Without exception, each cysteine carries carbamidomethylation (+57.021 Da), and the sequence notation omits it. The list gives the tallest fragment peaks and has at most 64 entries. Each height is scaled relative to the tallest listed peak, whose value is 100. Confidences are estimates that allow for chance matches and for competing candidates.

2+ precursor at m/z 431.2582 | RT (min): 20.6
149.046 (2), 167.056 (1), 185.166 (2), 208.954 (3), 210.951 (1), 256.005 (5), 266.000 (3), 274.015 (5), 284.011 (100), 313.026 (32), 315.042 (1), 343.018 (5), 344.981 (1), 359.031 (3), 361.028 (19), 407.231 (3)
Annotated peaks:
407.231  y3
185.166  a2
Best match: VLEIPYK
Estimated probability: 60%
Next best: n/a

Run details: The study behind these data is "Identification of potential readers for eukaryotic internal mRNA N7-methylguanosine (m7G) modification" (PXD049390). Sample: Homo sapiens. Conditions of this sample: strain: HepG2; material: cell lysate; extract: biotinylated RNA probe streptavidin pull-down; fraction: gel band 09. Digestion protease: trypsin. Acquisition instrument: Orbitrap Fusion Lumos.